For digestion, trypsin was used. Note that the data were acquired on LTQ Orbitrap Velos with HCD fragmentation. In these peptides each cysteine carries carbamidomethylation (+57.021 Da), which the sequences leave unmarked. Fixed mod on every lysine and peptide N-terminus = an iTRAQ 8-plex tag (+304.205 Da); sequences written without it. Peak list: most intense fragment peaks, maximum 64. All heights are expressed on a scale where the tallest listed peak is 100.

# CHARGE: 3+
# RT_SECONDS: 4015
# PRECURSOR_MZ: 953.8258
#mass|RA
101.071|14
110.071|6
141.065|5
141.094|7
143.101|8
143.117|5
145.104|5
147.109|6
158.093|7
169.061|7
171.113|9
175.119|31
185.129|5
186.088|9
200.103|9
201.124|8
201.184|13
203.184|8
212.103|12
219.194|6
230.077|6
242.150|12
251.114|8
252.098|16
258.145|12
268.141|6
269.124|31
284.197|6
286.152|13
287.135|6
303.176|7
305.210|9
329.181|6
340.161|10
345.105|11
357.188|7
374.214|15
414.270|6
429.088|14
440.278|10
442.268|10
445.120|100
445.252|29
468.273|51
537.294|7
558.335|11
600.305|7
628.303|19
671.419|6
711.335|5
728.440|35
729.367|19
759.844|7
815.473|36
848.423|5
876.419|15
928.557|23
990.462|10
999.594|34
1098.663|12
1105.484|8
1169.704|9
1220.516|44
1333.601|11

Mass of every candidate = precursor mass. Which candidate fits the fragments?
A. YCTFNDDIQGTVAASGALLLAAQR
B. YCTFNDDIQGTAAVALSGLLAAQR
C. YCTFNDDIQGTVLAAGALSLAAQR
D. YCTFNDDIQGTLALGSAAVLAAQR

Answer: B
Count the b and y ions that match: 15 for A, 19 for B, 14 for C and 15 for D.

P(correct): 99%
Fragment assignments: {"Q immonium": 101.07, "internal-AV-CO": 143.12, "y1-NH3": 158.09, "internal-AV": 171.11, "y1": 175.12, "internal-AL": 185.13, "internal-QG": 186.09, "internal-AQ": 200.10, "internal-LS": 201.12, "internal-ND": 230.08, "internal-IQ": 242.15, "internal-LSG": 258.15, "internal-QGT-H2O": 269.12, "internal-VAL": 284.20, "y2-NH3": 286.15, "internal-QGT": 287.14, "y2": 303.18, "intact tag": 305.21, "internal-ALSG": 329.18, "internal-NDD": 345.11, "y3-NH3": 357.19, "y3": 374.21, "a1": 440.28, "y4": 445.25, "b1": 468.27, "y5": 558.34, "a2": 600.31, "b2": 628.30, "y6": 671.42, "y7": 728.44, "y8": 815.47, "a4": 848.42, "b4": 876.42, "y9": 928.56, "b5": 990.46, "y10": 999.59, "y11": 1098.66, "b6": 1105.48, "y12": 1169.70, "b7": 1220.52, "b8": 1333.60}